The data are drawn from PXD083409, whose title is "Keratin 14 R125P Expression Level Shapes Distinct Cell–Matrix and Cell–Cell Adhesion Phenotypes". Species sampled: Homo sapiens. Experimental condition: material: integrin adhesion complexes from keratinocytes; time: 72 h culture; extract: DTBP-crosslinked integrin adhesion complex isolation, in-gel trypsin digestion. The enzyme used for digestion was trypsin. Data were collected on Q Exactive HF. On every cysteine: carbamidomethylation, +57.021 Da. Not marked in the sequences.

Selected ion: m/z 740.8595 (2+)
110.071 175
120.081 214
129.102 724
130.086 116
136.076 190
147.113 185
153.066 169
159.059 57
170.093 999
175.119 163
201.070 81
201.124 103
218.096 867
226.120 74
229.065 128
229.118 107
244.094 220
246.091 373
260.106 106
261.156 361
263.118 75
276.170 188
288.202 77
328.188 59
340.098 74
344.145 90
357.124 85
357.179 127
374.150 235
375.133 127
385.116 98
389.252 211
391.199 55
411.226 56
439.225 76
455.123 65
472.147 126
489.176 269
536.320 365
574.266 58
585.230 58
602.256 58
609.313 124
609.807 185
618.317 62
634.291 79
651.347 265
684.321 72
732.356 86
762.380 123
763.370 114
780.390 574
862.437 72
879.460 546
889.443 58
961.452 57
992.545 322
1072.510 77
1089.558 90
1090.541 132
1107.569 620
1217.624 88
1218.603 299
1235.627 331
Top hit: NMQDLVEDFKNK (99%)
PTMs: none | Elemental formula: C63H101N17O22S | Calculated monoisotopic mass: 1479.7028 Da | Share of listed intensity explained: 77% | Cleavages seen: 10 of 11 | Organism: Homo sapiens | Measured neutral mass: 1479.704 Da
Interpreted peaks: {"120.081": "immonium F", "129.102": "y1-H2O", "130.086": "y1-NH3", "147.113": "y1", "201.124": "int(DL-CO)", "218.096": "a2", "229.065": "b2-NH3", "229.118": "int(DL)", "244.094": "int(QD)", "246.091": "b2", "260.106": "int(MQ)", "261.156": "y2", "276.170": "int(FK)", "328.188": "int(DLV)", "344.145": "int(VED)", "357.124": "b3-NH3", "357.179": "int(QDL)", "374.150": "b3", "375.133": "int(MQD)", "389.252": "y3", "391.199": "int(DFK)", "472.147": "b4-NH3", "489.176": "b4", "536.320": "y4", "574.266": "a5", "585.230": "b5-NH3", "602.256": "b5", "609.313": "y10-H2O++", "609.807": "y10-NH3++", "618.317": "y10++", "651.347": "y5", "762.380": "y6-H2O", "763.370": "y6-NH3", "780.390": "y6", "862.437": "y7-NH3", "879.460": "y7", "992.545": "y8", "1089.558": "y9-H2O", "1090.541": "y9-NH3", "1107.569": "y9", "1217.624": "y10-H2O", "1218.603": "y10-NH3", "1235.627": "y10"}